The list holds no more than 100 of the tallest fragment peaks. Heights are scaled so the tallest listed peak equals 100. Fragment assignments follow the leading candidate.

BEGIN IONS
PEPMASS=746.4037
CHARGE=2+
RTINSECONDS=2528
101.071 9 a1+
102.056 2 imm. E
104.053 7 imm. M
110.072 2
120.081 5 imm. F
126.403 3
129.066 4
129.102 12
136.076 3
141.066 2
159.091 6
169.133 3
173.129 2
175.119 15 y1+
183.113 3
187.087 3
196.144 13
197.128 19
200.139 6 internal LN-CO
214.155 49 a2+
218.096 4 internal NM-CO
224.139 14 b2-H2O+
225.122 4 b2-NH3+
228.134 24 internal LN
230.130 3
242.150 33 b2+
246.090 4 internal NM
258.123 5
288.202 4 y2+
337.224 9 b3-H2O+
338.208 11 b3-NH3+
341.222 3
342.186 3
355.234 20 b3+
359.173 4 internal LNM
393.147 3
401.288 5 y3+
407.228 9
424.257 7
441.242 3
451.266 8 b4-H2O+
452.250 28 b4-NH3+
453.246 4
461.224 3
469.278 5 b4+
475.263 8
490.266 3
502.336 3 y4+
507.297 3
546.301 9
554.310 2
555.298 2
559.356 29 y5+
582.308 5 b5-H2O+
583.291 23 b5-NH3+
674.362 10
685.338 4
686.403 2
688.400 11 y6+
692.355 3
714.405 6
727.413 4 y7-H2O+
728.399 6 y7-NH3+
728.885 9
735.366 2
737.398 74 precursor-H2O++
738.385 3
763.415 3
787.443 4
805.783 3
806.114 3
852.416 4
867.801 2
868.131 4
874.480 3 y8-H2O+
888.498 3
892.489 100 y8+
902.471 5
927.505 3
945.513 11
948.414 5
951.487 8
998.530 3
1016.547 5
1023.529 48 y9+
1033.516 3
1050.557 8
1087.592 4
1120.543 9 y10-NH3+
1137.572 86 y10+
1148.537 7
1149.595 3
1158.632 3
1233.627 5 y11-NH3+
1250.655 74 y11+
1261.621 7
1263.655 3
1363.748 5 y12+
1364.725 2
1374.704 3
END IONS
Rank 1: QLLNMFGEGTLLR [99%]
Modified residues: none
Molecular formula: C66H110N18O19S
Calculated mass: 1490.7915 Da
Bond coverage: 11 of 12
Measured neutral mass: 1490.793 Da
Order not fixed by the main ion series: F6-G7

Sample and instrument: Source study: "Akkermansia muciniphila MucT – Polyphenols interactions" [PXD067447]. organism=Akkermansia muciniphila ATCC BAA-835. Sample conditions: strain: MucT (ATCC BAA-835); material: cells; medium: basal medium; treatment: vehicle control; time: 21 h. The peptides result from digestion with trypsin. Data were collected with HCD fragmentation on Orbitrap Exploris 480.